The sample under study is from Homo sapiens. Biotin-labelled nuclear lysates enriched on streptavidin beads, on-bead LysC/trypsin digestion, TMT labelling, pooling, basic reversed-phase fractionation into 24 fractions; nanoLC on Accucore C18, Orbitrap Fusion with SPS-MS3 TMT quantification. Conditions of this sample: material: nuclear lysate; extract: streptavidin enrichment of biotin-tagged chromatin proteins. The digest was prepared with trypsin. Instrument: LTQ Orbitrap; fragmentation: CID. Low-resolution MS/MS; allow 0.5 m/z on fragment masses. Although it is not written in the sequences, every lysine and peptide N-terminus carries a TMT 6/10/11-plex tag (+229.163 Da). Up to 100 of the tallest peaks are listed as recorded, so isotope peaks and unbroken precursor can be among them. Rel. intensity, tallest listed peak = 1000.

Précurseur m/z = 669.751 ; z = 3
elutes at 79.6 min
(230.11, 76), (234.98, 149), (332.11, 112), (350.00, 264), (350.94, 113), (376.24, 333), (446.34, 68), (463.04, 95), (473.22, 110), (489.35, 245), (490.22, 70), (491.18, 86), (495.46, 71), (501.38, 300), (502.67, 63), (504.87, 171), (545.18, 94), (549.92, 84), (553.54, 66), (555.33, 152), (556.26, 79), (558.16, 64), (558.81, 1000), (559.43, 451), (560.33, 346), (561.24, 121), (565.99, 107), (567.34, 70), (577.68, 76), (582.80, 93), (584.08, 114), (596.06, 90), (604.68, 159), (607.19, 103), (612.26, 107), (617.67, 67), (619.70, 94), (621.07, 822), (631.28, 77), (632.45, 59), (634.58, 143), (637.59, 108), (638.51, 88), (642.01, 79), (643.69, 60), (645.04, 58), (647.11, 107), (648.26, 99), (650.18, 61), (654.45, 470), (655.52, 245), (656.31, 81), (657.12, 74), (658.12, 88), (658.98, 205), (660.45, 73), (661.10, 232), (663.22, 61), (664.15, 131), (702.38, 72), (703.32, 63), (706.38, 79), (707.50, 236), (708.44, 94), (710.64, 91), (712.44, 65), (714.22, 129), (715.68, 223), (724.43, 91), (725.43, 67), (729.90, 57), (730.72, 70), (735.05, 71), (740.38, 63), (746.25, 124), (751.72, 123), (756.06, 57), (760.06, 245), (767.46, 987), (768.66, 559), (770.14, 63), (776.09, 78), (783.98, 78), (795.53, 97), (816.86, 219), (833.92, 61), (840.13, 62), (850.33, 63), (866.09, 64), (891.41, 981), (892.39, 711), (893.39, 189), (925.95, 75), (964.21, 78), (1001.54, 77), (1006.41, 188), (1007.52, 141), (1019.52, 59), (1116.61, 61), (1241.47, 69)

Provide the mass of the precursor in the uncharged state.
The m/z less the proton mass (1.00728), all multiplied by 3, is 2006.231 Da.

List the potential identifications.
{"IVLVLPHDPSFAIK": 0.99}

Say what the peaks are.
b8^2 = 558.81, b5 = 767.46, y6 = 891.41, y9^2 = 621.07, y6 isotope = 892.39, b5 isotope = 768.66, b4 = 654.45, y3 = 560.33, y1 = 376.24, b7^2 = 501.38, y2 = 489.35, b4 isotope = 655.52, b12^2 = 760.06, y4 = 707.50, y7 = 1006.41, b3 = 555.33, y7 isotope = 1007.52, y3 isotope = 561.24, b9^2 = 607.19, y4 isotope = 708.44, b11^2 = 724.43, b7 = 1001.54, y2 isotope = 490.22, b8 = 1116.61